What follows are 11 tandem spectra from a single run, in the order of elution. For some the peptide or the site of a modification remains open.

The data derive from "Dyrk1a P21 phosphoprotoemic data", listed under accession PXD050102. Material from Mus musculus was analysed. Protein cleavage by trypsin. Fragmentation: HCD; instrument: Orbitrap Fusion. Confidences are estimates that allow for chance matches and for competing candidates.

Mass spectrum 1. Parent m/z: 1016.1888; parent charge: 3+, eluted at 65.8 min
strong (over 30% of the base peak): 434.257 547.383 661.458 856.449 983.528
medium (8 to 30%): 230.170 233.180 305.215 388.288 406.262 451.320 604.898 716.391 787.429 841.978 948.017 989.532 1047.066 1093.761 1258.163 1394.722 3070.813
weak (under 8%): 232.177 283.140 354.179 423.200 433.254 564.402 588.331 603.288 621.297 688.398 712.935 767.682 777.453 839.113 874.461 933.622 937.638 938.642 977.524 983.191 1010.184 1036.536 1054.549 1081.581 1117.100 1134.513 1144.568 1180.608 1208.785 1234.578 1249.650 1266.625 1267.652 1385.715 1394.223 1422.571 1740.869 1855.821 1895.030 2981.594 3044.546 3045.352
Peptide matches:
  [TMTpro]-EPGQAS[Phospho]PTPDEETDDK[TMTpro]PLK[TMTpro] (70%)
  [TMTpro]-EPGQASPT[Phospho]PDEETDDK[TMTpro]PLK[TMTpro] (30%)
The doubt is over which residue is modified.
Taxon: Mus musculus
Matched peaks under the best match:
283.140 → int. PGQ
305.215 → intact tag
354.179 → int. PGQA
406.262 → a1
434.257 → b1
451.320 → y1
547.383 → y4++
564.402 → y2
588.331 → b3
604.898 → y5++
661.458 → y3
688.398 → a4
712.935 → y7++
716.391 → b4
777.453 → y8++
787.429 → b5
841.978 → y9++
856.449 → b6-H3PO4
948.017 → y11++
983.528 → precursor-H3PO4+++
989.532 → y12-H2O++
1010.184 → precursor-H2O+++
1047.066 → y13++
1054.549 → b8-H3PO4
1081.581 → y14-H3PO4++
1093.761 → y4
1117.100 → y15-H3PO4++
1134.513 → b8-H2O
1144.568 → b16-H3PO4++
1208.785 → y5
1258.163 → y18-H3PO4++
1266.625 → b10-H3PO4
1855.821 → b15-H3PO4
1895.030 → y11

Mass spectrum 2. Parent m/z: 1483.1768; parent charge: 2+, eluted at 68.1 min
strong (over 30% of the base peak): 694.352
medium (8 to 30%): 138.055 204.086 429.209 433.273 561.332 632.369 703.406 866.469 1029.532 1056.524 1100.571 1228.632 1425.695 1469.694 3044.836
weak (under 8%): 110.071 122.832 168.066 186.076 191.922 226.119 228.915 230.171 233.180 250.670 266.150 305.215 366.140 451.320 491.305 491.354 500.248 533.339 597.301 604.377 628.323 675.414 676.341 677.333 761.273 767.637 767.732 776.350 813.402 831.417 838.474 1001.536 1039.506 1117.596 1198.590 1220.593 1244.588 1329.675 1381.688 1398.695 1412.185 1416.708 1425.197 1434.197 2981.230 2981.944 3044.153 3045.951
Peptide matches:
  [TMTpro]-QQAAYYAQTS[Phospho]PQGMPQHPPAPQGQ (99%)
Formula: C120[13C]7H191N34[15N]2O42PS | Calculated monoisotopic mass: 2964.3550 Da | Error: -5.4 ppm | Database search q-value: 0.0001 | Taxon: Mus musculus
Matched peaks:
110.071 → imm H
226.119 → int. PQ
266.150 → int. PPA
305.215 → intact tag
429.209 → y4
433.273 → b1
500.248 → y5
533.339 → a2
561.332 → b2
597.301 → y6
604.377 → a3
628.323 → int. PQHPPA
632.369 → b3
675.414 → a4
677.333 → y7-NH3
694.352 → y7
703.406 → b4
831.417 → y8
838.474 → a5
866.469 → b5
1001.536 → a6
1029.532 → b6
1039.506 → y10-NH3
1056.524 → y10
1100.571 → b7
1228.632 → b8
1244.588 → y12
1329.675 → b9
1398.695 → b10-H3PO4
1434.197 → precursor-H3PO4++
1469.694 → y14

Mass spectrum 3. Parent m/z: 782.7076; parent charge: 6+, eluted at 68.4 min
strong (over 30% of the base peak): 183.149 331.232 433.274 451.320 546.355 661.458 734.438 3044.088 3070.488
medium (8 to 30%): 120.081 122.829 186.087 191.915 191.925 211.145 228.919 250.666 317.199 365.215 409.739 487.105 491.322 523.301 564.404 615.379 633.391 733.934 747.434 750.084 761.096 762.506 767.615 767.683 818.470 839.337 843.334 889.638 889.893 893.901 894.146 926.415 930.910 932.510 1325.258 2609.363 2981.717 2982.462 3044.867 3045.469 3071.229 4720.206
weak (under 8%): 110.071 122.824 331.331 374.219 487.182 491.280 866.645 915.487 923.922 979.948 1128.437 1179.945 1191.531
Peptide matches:
  [TMTpro]-QLSNANIGQS[Phospho]PHTDDHSDTDHEEDRDNQQFLTPIK[TMTpro] (75%)
  [TMTpro]-QLSNANIGQSPHTDDHS[Phospho]DTDHEEDRDNQQFLTPIK[TMTpro] (5%)
The doubt is over which residue is modified.
Matched peaks under the best match:
110.071 → imm H
120.081 → imm F
183.149 → int. PI-CO
186.087 → int. NA
211.145 → int. PI
331.232 → y3++
433.274 → b1
451.320 → y1
546.355 → b2
564.404 → y2
615.379 → b3-H2O
633.391 → b3
661.458 → y3
747.434 → b4
762.506 → y4
818.470 → b5
915.487 → b6-NH3
932.510 → b6

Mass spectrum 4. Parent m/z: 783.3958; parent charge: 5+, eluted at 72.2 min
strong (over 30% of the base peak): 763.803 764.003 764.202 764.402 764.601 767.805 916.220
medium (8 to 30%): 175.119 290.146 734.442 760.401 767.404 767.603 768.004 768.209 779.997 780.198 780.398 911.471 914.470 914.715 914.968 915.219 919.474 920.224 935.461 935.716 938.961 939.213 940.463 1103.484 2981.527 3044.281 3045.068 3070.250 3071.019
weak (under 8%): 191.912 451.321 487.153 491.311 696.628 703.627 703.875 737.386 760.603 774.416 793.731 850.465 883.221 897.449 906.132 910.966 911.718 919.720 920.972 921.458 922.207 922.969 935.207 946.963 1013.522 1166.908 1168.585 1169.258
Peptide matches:
  [TMTpro]-ESTRPPQPEFLLPRS[Phospho]EEK[TMTpro]PETVEEEDR (25%)
  [TMTpro]-ES[Phospho]TRPPQPEFLLPRSEEK[TMTpro]PETVEEEDR (25%)
  [TMTpro]-EST[Phospho]RPPQPEFLLPRSEEK[TMTpro]PETVEEEDR (10%)
The doubt is over which residue is modified.
Matched peaks under the best match:
175.119 → y1
290.146 → y2
737.386 → b10++
763.803 → precursor-H3PO4^5
764.003 → precursor-H3PO4^5 iso1
764.202 → precursor-H3PO4^5 iso2
764.402 → precursor-H3PO4^5 iso3
779.997 → precursor-NH3^5
780.198 → precursor-NH3^5 iso1
780.398 → precursor-NH3^5 iso2
850.465 → b12++
1103.484 → y9

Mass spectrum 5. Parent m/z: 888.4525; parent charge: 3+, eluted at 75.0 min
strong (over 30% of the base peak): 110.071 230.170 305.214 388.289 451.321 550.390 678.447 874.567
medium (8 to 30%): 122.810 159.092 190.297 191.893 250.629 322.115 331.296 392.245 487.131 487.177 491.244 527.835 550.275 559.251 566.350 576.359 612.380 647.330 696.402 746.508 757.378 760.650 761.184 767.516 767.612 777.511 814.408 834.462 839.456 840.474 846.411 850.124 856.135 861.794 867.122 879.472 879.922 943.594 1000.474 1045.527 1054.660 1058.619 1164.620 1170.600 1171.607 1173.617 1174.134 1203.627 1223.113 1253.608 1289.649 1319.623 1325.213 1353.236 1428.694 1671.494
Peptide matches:
  [TMTpro]-SQM[Oxidation]FEGVATVHDS[Phospho]PVQVK[TMTpro] (99%)
Formula: C101[13C]14H186N25[15N]4O38PS | Calculated monoisotopic mass: 2662.3323 Da | Error: +1.3 ppm | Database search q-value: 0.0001 | Taxon: Mus musculus
Matched peaks:
110.071 → imm H
305.214 → intact tag
392.245 → b1
451.321 → y1
550.390 → y2
647.330 → y8++
678.447 → y3
777.511 → y4
814.408 → b4
846.411 → b13-H3PO4++
867.122 → precursor-CH4SO+++
874.567 → y5
943.594 → y6-H3PO4
1000.474 → b6
1058.619 → y7-H3PO4
1253.608 → b9-H2O

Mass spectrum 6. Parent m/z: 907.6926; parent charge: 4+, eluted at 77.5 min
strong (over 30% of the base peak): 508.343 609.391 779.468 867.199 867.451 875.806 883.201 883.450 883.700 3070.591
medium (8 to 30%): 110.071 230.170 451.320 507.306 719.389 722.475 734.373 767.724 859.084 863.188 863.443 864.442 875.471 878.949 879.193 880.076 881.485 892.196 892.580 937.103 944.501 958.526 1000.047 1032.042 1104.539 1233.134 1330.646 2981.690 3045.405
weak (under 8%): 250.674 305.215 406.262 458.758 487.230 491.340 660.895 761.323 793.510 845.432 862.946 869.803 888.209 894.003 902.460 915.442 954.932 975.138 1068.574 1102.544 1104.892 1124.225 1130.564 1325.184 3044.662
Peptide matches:
  [TMTpro]-TTPDGS[Phospho]VGEAEHM[Oxidation]ENDSRPLPDVALTGK[TMTpro] (99%)
Formula: C137[13C]14H246N37[15N]4O57PS | Calculated monoisotopic mass: 3626.7421 Da | Error: -0.2 ppm | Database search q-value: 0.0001 | Taxon: Mus musculus
Matched peaks:
110.071 → imm H
305.215 → intact tag
406.262 → b1
451.320 → y1
507.306 → b2
508.343 → y2
609.391 → y3
719.389 → b4
722.475 → y4
779.468 → y12++
793.510 → y5
845.432 → b6-H3PO4
883.201 → precursor-H3PO4++++
883.450 → precursor-H3PO4++++ iso1
883.700 → precursor-H3PO4++++ iso2
892.580 → y6
894.003 → y14++
944.501 → b7-H3PO4
958.526 → y15++
1000.047 → y16-CH4SO++
1032.042 → y16++
1130.564 → b9-H3PO4
1330.646 → b11-H3PO4

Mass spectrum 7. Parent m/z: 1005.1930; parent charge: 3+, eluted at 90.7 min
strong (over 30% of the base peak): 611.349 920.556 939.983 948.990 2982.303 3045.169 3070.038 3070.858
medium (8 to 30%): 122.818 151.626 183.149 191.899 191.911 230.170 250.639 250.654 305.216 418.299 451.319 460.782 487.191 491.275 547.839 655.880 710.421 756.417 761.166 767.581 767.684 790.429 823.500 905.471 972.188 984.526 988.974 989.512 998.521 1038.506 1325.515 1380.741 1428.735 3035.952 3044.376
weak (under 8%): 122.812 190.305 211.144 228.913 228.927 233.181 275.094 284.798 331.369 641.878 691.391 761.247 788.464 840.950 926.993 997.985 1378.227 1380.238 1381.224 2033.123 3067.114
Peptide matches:
  [TMTpro]-LK[TMTpro]EDSEAES[Phospho]TESVPLVC[Carbamidomethyl]K[TMTpro] (95%)
Formula: C108[13C]21H217N24[15N]6O46PS | Calculated monoisotopic mass: 3012.5548 Da | Error: +0.8 ppm | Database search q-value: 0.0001 | Taxon: Mus musculus
Matched peaks:
305.216 → intact tag
418.299 → b1
451.319 → y1
460.782 → y5++
547.839 → b4++
611.349 → y2
655.880 → b6++
691.391 → b7++
710.421 → y3
790.429 → b9-H3PO4++
823.500 → y4
840.950 → b10-H3PO4++
905.471 → b11-H3PO4++
920.556 → y5
948.990 → b12-H3PO4++
988.974 → b12-H2O++
997.985 → b12++
998.521 → b13-H3PO4++
1038.506 → b13-H2O++

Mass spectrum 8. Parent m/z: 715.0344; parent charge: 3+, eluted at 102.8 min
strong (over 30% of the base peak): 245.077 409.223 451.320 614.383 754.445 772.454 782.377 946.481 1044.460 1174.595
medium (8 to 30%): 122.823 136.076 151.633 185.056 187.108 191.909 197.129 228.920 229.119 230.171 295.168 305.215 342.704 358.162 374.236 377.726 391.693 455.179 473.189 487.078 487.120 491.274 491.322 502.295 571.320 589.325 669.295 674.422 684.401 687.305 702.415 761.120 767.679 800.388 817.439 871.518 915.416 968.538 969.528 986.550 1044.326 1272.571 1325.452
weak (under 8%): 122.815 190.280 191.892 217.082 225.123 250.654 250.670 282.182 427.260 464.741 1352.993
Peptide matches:
  [TMTpro]-S[Phospho]QSIDEIDVGTYK[TMTpro] (99%)
Formula: C78[13C]14H150N17[15N]4O34P | Calculated monoisotopic mass: 2142.0743 Da | Error: +3.3 ppm | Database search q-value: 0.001 | Taxon: Mus musculus
Matched peaks:
136.076 → imm Y
217.082 → int. DE-CO
229.119 → int. ID
245.077 → int. DE
305.215 → intact tag
358.162 → int. IDE
377.726 → y4-H2O++
427.260 → y5-H2O++
451.320 → y1
473.189 → int. DEID
502.295 → b2-H3PO4
589.325 → b3-H3PO4
614.383 → y2
669.295 → b3-H2O
687.305 → b3
702.415 → b4-H3PO4
754.445 → y4-H2O
772.454 → y4
782.377 → b4-H2O
800.388 → b4
817.439 → b5-H3PO4
871.518 → y5
915.416 → b5
946.481 → b6-H3PO4
968.538 → y6-H2O
969.528 → y6-NH3
986.550 → y6
1044.460 → b6
1174.595 → b8-H3PO4
1272.571 → b8

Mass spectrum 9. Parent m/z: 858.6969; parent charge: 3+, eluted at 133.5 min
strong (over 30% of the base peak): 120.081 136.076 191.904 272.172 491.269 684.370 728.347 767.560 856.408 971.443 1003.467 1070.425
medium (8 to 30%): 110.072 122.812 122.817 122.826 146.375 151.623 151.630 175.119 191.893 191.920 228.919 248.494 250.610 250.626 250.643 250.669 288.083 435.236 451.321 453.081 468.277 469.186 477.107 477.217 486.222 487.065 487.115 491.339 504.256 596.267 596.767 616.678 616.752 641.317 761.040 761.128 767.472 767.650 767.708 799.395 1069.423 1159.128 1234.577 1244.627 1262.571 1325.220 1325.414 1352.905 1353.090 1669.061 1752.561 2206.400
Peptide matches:
  [TMTpro]-YS[Phospho]FDGDYGALFQSHS[Phospho]YPR (99%)
Formula: C105[13C]7H155N25[15N]2O39P2 | Calculated monoisotopic mass: 2573.0626 Da | Error: +2.4 ppm | Taxon: Mus musculus
Matched peaks:
110.072 → imm H
120.081 → imm F
136.076 → imm Y
175.119 → y1
272.172 → y2
288.083 → int. DGD
435.236 → y3
468.277 → b1
469.186 → y7-NH3++
504.256 → y4-H3PO4
641.317 → y5-H3PO4
684.370 → b3-H3PO4
728.347 → y6-H3PO4
799.395 → b4-H3PO4
971.443 → b6-H3PO4
1003.467 → y8-H3PO4
1069.423 → b6
1070.425 → b15++
1244.627 → y11-H3PO4
1262.571 → b9-H3PO4

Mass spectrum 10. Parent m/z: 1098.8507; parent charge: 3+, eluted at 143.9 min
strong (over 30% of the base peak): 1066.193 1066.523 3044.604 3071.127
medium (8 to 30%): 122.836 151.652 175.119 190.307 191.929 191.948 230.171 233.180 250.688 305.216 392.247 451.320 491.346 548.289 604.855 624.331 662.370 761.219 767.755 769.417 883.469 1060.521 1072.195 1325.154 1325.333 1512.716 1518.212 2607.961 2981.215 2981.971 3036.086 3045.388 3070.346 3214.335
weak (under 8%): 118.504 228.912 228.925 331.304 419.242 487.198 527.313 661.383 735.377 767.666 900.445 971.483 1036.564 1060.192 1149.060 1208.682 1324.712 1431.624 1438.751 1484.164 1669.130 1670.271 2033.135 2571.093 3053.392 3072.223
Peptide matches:
  [TMTpro]-SYS[Phospho]FEASEEDLDVDDK[TMTpro]VEELMR (95%)
Formula: C126[13C]14H219N28[15N]4O54PS | Calculated monoisotopic mass: 3293.5184 Da | Error: +3.6 ppm | Taxon: Mus musculus
Matched peaks:
175.119 → y1
305.216 → intact tag
392.247 → b1
419.242 → y3
527.313 → a2
548.289 → y4
604.855 → y7++
624.331 → b3-H3PO4
662.370 → y8++
769.417 → y10++
883.469 → y12++
900.445 → b5-H3PO4
971.483 → b6-H3PO4
1066.193 → precursor-H3PO4+++
1066.523 → precursor-H3PO4+++ iso1
1149.060 → y17++
1208.682 → y7
1325.154 → b18-H3PO4++
1431.624 → b10-H3PO4
1438.751 → y9

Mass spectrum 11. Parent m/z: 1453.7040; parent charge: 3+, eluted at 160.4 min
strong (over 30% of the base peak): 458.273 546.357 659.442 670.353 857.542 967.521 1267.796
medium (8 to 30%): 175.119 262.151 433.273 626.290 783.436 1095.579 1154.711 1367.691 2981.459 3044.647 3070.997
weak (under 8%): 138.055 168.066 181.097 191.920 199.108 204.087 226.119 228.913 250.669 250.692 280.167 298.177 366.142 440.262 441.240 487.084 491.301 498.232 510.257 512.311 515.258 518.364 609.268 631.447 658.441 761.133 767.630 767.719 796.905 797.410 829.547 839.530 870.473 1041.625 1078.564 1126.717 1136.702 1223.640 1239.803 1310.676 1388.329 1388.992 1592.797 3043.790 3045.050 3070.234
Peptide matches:
  [TMTpro]-QILPTPSLIPTIEEEDS[Phospho]DEDC[Carbamidomethyl]PQGSQQPSLPDPVSR (65%)
  [TMTpro]-QILPTPSLIPT[Phospho]IEEEDSDEDC[Carbamidomethyl]PQGSQQPSLPDPVSR (25%)
The doubt is over which residue is modified.
Taxon: Mus musculus
Matched peaks under the best match:
175.119 → y1
181.097 → int. PT-H2O
199.108 → int. PT
226.119 → int. PQ
262.151 → y2
280.167 → int. PSL-H2O
298.177 → int. PSL
433.273 → b1
440.262 → y4-H2O
458.273 → y4
498.232 → int. PQGSQ
510.257 → int. PSLPD
518.364 → a2
546.357 → b2
626.290 → int. PQGSQQ
631.447 → a3
659.442 → b3
670.353 → y6
783.436 → y7
796.905 → y15++
797.410 → y15++ iso1
829.547 → a5
839.530 → b5-H2O
857.542 → b5
870.473 → y8
967.521 → y9
1041.625 → b7
1095.579 → y10
1126.717 → a8
1136.702 → b8-H2O
1154.711 → b8
1223.640 → y11
1239.803 → a9
1267.796 → b9
1310.676 → y12
1367.691 → y13
1592.797 → y15